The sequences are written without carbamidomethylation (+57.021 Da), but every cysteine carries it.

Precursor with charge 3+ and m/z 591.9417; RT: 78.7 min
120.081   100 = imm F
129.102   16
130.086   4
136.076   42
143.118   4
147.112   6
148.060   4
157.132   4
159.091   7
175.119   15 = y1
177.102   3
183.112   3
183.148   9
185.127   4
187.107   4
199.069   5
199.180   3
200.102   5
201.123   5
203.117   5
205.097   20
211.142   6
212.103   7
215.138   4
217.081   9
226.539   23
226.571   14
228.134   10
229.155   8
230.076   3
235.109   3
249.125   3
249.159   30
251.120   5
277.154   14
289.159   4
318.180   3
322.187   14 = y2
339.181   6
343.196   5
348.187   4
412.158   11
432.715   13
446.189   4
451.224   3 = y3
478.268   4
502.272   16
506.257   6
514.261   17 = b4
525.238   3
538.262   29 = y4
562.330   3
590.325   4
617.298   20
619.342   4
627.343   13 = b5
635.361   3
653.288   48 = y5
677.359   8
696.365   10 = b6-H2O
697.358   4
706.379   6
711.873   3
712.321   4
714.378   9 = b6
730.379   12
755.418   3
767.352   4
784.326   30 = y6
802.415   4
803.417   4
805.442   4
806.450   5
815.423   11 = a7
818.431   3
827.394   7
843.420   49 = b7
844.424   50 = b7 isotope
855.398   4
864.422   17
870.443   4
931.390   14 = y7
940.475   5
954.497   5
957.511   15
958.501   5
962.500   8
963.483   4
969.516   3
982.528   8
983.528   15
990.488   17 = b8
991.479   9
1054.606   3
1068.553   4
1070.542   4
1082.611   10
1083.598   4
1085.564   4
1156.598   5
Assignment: IRDEISEFMDSEFR (prob. 0.99)
Chemical formula: C76H116N20O27S | Precursor mass error: -0.4 ppm | Intensity explained: 41% | Bonds covered: 10 of 13 | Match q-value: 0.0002 | Protein: Glycosidase (Ferpe_1425, H9UDA4) | Protein positions: 565-578 | Observed mass: 1772.803 Da | Order not fixed by the main ion series: I1-E4

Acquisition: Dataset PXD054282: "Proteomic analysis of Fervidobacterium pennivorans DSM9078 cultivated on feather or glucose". Taxonomy: Fervidobacterium pennivorans DSM 9078. Sample details: strain: DSM 9078; genome: CP003260. Enzyme used for proteolysis: trypsin. Spectra from Orbitrap Exploris 480.